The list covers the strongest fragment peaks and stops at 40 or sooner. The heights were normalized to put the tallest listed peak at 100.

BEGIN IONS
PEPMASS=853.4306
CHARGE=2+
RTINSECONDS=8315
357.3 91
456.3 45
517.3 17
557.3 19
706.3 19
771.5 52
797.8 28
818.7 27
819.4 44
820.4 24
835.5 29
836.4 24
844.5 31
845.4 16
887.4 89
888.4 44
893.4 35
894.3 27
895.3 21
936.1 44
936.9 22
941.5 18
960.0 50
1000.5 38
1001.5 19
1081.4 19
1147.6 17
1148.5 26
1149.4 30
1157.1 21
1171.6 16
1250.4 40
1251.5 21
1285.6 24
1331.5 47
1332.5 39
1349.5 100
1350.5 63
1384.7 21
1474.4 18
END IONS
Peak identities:
ion	m/z
y3 +PIK	357.3
y4 +V	456.3
y5 +T	557.3
y8 +GC[Carbamidomethyl]I	887.4
y9 +L	1000.5
y10 +F	1147.6
b7	706.3
b8 +L	819.4
b11 +GC[Carbamidomethyl]I	1149.4
b12 +T	1250.4
b13 +V	1349.5
b13-18	1331.5
precursor-18^2+	844.5
b8 isotope	820.4
y8 isotope	888.4
y9 isotope	1001.5
b12 isotope	1251.5
b13-18 isotope	1332.5
b13 isotope	1350.5
Possible sequences:
- GGDVDDFLGC[Carbamidomethyl]ITVPIK: 0.90
Modified residues: carbamidomethylation on C10; Formula: C75H120N18O25S; Bonds covered: 6 of 15; Neutral mass: 1704.847 Da; Order not shown by the fragments: G1-D6, G9-I11, P14-K16

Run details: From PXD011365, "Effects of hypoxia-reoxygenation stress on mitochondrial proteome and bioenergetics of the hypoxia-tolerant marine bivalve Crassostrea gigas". The sample analysed here came from Magallana gigas. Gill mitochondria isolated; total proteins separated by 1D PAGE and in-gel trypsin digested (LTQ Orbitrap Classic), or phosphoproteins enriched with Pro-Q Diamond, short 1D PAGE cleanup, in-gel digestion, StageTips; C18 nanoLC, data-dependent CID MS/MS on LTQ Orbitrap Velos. Recorded for this sample: material: gill mitochondria; extract: phosphoprotein-enriched mitochondrial proteins. Protease: trypsin. The fragmentation method was CID. Low-resolution MS/MS; allow 0.5 m/z on fragment masses.